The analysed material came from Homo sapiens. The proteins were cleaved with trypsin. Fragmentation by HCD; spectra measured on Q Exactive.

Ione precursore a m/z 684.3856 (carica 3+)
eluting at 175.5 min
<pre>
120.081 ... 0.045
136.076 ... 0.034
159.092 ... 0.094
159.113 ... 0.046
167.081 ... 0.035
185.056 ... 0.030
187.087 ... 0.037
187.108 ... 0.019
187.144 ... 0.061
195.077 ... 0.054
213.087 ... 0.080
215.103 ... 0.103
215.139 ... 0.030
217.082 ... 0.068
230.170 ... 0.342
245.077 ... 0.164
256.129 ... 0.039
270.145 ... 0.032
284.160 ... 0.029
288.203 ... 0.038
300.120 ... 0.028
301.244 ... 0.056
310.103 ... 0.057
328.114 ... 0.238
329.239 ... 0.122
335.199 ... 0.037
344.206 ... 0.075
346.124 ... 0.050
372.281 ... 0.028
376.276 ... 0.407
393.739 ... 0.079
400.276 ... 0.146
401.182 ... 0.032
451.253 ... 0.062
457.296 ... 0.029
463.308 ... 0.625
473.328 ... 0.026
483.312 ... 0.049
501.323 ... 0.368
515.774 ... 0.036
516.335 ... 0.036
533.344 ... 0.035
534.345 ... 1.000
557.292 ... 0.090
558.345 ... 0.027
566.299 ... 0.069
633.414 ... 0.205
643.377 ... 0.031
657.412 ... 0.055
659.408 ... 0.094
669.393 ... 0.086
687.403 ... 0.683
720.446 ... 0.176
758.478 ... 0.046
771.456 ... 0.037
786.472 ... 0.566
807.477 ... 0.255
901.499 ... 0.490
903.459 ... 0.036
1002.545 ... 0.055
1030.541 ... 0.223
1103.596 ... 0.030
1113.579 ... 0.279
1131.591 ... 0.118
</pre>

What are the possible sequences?
[+229.1629]-VATWVDETLSSVASK[+229.1629] [99%]

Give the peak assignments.
534.345 (y3) | 687.403 (b4) | 463.308 (y2) | 786.472 (b5) | 901.499 (b6) | 376.276 (y1) | 501.323 (b3) | 230.170 (whole tag) | 1113.579 (b8-H2O) | 807.477 (y6) | 328.114 (internal-DET-H2O) | 1030.541 (b7) | 633.414 (y4) | 720.446 (y5) | 245.077 (internal-DE) | 400.276 (b2) | 329.239 (b1) | 1131.591 (b8) | 215.103 (internal-VD) | 659.408 (a4) | 159.092 (imm W) | 669.393 (b4-H2O) | 217.082 (internal-DE-CO) | 187.144 (internal-TL-CO) | 301.244 (a1) | 1002.545 (a7) | 346.124 (internal-DET) | 483.312 (b3-H2O) | 758.478 (a5) | 159.113 (internal-SV-CO) | 516.335 (y3-H2O) | 401.182 (internal-WVD) | 1103.596 (a8) | 215.139 (internal-TL) | 372.281 (a2) | 473.328 (a3) | 187.108 (internal-SV)

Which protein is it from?
E3 ubiquitin-protein ligase UBR5 (UBR5, O95071), residues 443 to 457.

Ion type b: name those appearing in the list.
b1, b2, b3, b4, b5, b6, b7 and b8.